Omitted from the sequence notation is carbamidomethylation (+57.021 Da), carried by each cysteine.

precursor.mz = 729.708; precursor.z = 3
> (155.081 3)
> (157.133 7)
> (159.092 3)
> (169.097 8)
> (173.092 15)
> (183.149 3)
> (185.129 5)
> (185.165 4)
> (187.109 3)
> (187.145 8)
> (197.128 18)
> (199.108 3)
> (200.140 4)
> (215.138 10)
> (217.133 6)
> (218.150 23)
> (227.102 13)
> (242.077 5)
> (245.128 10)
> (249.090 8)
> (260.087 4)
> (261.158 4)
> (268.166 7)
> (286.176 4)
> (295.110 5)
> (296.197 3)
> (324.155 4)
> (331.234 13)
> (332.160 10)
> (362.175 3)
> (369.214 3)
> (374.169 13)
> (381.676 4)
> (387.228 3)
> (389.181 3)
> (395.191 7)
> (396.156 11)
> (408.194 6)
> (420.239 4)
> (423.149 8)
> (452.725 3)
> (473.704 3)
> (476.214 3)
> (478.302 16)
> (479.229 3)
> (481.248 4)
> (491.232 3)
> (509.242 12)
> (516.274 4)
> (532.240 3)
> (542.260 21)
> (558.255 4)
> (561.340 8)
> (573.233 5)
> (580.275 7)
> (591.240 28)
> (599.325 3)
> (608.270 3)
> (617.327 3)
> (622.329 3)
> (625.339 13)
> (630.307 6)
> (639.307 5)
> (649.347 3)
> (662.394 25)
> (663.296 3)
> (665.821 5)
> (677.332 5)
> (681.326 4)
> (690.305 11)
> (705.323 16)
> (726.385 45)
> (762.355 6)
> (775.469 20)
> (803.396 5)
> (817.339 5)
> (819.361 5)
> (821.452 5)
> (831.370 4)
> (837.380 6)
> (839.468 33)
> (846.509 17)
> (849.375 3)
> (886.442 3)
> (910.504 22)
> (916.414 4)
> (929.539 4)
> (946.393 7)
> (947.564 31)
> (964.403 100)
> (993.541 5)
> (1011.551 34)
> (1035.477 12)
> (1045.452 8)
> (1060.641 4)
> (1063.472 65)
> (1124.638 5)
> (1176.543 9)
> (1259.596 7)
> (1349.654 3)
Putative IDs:
1. FPEPAYGSDVITALTM[+15.9949]FLAK 0.95
2. PFEPAYGSDVITALTM[+15.9949]FLAK 0.05
These differ by one swap of neighbours.
Elemental formula: C102H155N21O30S
Calculated monoisotopic mass: 2186.0969 Da
Taxon: Cupriavidus metallidurans
Observed mass: 2186.102 Da
Residues the ladder does not order: F1-P2, P4-A5, G7-S8, A19-K20
Fragment assignments (first sequence): b9+ = 964.403 | b10+ = 1063.472 | y6+ = 726.385 | y9+ = 1011.551 | y7+ = 839.468 | int PAYGSD = 591.240 | y2+ = 218.150 | y8+ = 910.504 | b5+ = 542.260 | y7-CH4SO+ = 775.469 | int IT-H2O = 197.128 | y8-CH4SO+ = 846.509 | y4+ = 478.302 | b6+ = 705.323 | int TA = 173.092 | int PE = 227.102 | y5+ = 625.339 | y3+ = 331.234 | b3+ = 374.169 | a10+ = 1035.477 | int LTM[+15.9949]F = 509.242 | int TM[+15.9949]F = 396.156 | int PAY = 332.160 | int IT = 215.138 | b2+ = 245.128 | int IT-CO = 187.145 | b10-H2O+ = 1045.452 | int PA = 169.097 | int YGSD = 423.149 | y5-CH4SO+ = 561.340 | int TM[+15.9949] = 249.090 | int AL-CO = 157.133 | int PEPA = 395.191 | b9-H2O+ = 946.393 | b12-H2O+ = 1259.596 | int ITA-H2O = 268.166 | a2+ = 217.133 | int M[+15.9949]FL = 408.194 | int AL = 185.129 | int GSD-H2O = 242.077 | a6+ = 677.332 | y7-H2O+ = 821.452 | int M[+15.9949]F = 295.110 | y9-H2O+ = 993.541 | y10+ = 1124.638 | y10-CH4SO+ = 1060.641 | int PEPAY = 558.255 | int ITA = 286.176 | int GSD = 260.087 | b8-H2O+ = 831.370 | y2-H2O+ = 200.140 | int FL = 261.158 | int PEP = 324.155 | y7++ = 420.239 | int PE-CO = 199.108 | int PAYGS = 476.214 | int M[+15.9949]FLA = 479.229 | b8+ = 849.375 | int LTM[+15.9949] = 362.175 | int PAYG = 389.181 | int TA-H2O = 155.081

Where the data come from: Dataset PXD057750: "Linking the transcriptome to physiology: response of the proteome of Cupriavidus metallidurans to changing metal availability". Organism: Cupriavidus metallidurans CH34. The sample: medium: Tris-buffered mineral salt medium with sodium gluconate. Enzyme used for proteolysis: trypsin. The mass spectrometer used was Orbitrap Exploris 480, with HCD as the fragmentation method.